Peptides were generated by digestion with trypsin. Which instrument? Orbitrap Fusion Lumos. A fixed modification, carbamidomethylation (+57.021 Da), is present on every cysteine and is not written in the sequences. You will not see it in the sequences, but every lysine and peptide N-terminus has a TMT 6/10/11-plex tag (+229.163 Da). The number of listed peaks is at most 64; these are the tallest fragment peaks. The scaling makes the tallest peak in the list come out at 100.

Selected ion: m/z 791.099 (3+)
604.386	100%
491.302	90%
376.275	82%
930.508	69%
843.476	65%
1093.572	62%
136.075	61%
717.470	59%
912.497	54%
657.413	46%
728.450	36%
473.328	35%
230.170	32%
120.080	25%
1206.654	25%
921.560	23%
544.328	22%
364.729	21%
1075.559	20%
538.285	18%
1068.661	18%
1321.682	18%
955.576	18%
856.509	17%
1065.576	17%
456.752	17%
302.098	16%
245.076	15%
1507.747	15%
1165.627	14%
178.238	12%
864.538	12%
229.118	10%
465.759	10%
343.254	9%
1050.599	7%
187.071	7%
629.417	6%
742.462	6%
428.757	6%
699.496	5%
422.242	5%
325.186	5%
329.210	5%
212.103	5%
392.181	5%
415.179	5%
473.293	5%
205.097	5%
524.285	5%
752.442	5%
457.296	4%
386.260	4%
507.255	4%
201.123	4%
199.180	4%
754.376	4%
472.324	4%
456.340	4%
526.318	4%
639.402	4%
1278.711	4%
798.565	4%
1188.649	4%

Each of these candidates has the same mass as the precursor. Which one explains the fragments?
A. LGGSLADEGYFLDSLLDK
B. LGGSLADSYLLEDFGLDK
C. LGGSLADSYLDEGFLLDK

(C)

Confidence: 0.99
Fragment matches:
| m/z | ion |
|---|---|
| 604.386 | y3 |
| 491.302 | y2 |
| 376.275 | y1 |
| 930.508 | b8 |
| 843.476 | b7 |
| 1093.572 | b9 |
| 136.075 | immonium Y |
| 717.470 | y4 |
| 912.497 | b8-H2O |
| 657.413 | b5 |
| 728.450 | b6 |
| 230.170 | cleaved tag |
| 120.080 | immonium F |
| 1206.654 | b10 |
| 921.560 | y6 |
| 544.328 | b4 |
| 1075.559 | b9-H2O |
| 1321.682 | b11 |
| 1065.576 | a9 |
| 302.098 | internal DEG |
| 245.076 | internal DE |
| 1507.747 | b13 |
| 1165.627 | y8 |
| 864.538 | y5 |
| 229.118 | internal LD |
| 343.254 | b1 |
| 1050.599 | y7 |
| 187.071 | internal AD |
| 629.417 | a5 |
| 392.181 | internal YLD |
| 415.179 | internal LDEG |
| 473.293 | y2-H2O |
| 205.097 | internal GF |
| 457.296 | b3 |
| 201.123 | internal SL |
| 526.318 | b4-H2O |
| 639.402 | b5-H2O |
| 1278.711 | y9 |
| 1188.649 | b10-H2O |